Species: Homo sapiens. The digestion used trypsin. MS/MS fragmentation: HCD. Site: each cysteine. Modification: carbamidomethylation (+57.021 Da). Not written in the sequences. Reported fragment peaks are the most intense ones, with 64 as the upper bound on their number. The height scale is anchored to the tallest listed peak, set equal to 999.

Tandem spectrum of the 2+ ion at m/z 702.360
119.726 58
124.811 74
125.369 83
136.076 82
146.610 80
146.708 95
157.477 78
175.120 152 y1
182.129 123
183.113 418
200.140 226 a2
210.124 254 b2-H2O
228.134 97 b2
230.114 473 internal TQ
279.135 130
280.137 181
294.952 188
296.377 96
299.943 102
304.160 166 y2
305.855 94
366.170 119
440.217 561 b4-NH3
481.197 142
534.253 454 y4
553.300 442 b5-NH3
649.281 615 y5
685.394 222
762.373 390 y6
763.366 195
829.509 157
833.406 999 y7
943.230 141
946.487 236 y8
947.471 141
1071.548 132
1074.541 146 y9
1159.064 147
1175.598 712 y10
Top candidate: QVTQLAIDTEER with an M+1 precursor, 90%
Mods: none; Monoisotopic mass: 1401.7100 Da; Backbone bonds with an ion: 9 of 11; Species: Homo sapiens; Neutral mass: 1402.705 Da (M+1 peak)